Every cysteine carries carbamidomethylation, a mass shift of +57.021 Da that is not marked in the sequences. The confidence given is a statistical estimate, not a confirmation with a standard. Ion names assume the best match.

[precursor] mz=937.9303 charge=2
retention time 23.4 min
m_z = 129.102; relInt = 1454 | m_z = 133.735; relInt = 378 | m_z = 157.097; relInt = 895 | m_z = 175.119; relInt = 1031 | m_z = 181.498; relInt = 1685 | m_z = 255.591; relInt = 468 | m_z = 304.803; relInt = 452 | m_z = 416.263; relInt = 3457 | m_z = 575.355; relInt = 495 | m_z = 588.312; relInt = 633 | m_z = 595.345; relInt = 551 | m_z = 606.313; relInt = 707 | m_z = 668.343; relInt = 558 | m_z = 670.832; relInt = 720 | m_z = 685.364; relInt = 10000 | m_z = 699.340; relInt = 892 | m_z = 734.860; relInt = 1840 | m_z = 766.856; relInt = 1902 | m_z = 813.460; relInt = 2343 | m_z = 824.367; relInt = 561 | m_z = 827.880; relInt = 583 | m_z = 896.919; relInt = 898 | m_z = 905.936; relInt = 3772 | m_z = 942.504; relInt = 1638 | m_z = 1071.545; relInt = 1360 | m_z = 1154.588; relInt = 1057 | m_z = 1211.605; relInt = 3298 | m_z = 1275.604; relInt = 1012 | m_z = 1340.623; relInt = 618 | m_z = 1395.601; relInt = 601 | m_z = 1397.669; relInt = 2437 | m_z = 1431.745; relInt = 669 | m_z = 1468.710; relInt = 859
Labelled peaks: 175.119 [y1 +R], 416.263 [y3 +IQ], 588.312 [y5 +GD], 685.364 [y6 +P], 813.460 [y7 +K], 942.504 [y8 +E], 1071.545 [y9 +E], 1275.604 [y11 +GM[+15.9949]], 766.856 [y14^2 +AGE], 824.367 [y15^2 +D], 157.097 [b2 +GV], 668.343 [y6-17], 1154.588 [y10-64], 1211.605 [y11-64], 1397.669 [y13-64], 1468.710 [y14-64], 734.860 [y14-64^2], 1395.601 [b15-64], 129.102 [a2], 905.936 [precursor-64^2]
Candidates, best first:
- GVADAGEGM[+15.9949]EEKPGDIQR [99%]
Mods: oxidation on M9
Elemental formula: C75H123N23O31S
Calculated monoisotopic mass: 1873.8476 Da
Error: -0.8 ppm
Explained intensity: 82%
Cleavages seen: 11 of 17
Residues whose order the peaks leave open: G1-V2, A5-E7, G8-M9, G14-D15, I16-Q17

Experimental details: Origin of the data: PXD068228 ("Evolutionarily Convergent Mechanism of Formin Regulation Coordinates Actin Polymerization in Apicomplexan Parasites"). Origin (species): Toxoplasma gondii ME49. The digesting enzyme was trypsin. For these measurements the instrument was Orbitrap Eclipse.